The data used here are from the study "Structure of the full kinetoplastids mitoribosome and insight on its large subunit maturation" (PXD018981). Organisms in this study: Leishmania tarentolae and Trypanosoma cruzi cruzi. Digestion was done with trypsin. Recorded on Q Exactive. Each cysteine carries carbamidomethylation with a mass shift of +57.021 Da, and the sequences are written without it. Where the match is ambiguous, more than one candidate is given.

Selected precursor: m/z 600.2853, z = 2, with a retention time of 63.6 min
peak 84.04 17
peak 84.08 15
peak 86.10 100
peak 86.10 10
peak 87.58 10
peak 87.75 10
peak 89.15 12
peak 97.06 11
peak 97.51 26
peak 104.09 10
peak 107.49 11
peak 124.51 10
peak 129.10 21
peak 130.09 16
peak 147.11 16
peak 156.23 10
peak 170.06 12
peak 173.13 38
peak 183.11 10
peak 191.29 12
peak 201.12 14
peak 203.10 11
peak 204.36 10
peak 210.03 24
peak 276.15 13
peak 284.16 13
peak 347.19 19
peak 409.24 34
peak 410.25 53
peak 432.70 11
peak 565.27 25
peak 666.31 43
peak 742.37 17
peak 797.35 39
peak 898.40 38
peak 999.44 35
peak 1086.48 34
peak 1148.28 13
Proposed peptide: LSTTMTSMAEK
How sure: very high, 99%
Close rivals: none
PTMs: none
Molecular formula: C48H86N12O19S2
Precursor mass error: -1.1 ppm
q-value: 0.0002
Measured neutral mass: 1198.556 Da
Order not shown by the fragments: S7-M8
Identified fragments:
  84.04 Imm-E-H2O
  84.08 Imm-K-NH3
  86.10 Imm-L/I
  129.10 y1-H2O
  130.09 y1-NH3
  147.11 y1
  173.13 a2
  183.11 b2-H2O
  201.12 b2
  203.10 internal-TT
  276.15 y2
  284.16 b3-H2O
  347.19 y3
  565.27 y5
  666.31 y6
  797.35 y7
  898.40 y8
  999.44 y9
  1086.48 y10